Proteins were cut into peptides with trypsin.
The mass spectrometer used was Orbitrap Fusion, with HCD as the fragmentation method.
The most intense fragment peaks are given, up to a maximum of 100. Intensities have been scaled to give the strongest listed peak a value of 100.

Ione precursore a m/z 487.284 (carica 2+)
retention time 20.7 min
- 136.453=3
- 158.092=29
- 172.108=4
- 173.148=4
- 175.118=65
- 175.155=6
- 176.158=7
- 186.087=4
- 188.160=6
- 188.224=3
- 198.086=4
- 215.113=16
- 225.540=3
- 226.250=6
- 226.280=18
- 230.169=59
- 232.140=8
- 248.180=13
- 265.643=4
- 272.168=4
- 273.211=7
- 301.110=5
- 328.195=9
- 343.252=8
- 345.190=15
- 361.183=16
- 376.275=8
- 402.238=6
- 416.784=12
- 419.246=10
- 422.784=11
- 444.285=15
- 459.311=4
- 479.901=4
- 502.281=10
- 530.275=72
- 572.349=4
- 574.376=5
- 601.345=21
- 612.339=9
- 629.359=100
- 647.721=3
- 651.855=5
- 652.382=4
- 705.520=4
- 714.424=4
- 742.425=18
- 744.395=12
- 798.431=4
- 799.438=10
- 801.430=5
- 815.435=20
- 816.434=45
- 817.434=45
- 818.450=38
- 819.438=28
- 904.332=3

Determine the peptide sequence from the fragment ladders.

A precursor at m/z 487.284 with charge 2+ means a neutral mass of 972.553 Da.

Here is the y series, read from the C-terminus and starting from water plus a proton (19.018):
y1 175.118: +156.100 = R
y2 232.140: +57.022 = G
y4 444.285: +212.145 = a gap (could be L/I + V, in either order)
y5 572.349: +128.064 = Q
y6 629.359: +57.010 = G
Interval from the last y ion to the full peptide (MH+): 344.20 = D with the terminal +229.16

For the b series, read from the N-terminus and start from a proton (1.007):
b1 345.190: +344.183 = D with the terminal +229.16
b3 530.275: +185.085 = a gap (could be A + N, or G + Q, in either order)
b5 742.425: +212.150 = a gap (could be L/I + V, in either order)
b6 799.438: +57.013 = G
Remainder from the last b ion to MH+ minus water: 156.11 = R

That gives [TMT6plex]-DGQ<212.150>GR; these steps do not settle the rest.

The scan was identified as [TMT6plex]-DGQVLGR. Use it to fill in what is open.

Gap 212.150 -> VL (212.152)
Total: 972.556 Da calculated, 972.553 Da from the precursor.

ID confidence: 0.90
Peak annotations: y1 (175.118), y2 (232.140), y4 (444.285), y5 (572.349), y6 (629.359), b1 (345.190), b3 (530.275), b5 (742.425), b6 (799.438), y1-NH3 (158.092), y2-NH3 (215.113), y3-NH3 (328.195), y6-NH3 (612.339), a3 (502.281), tag ion (230.169)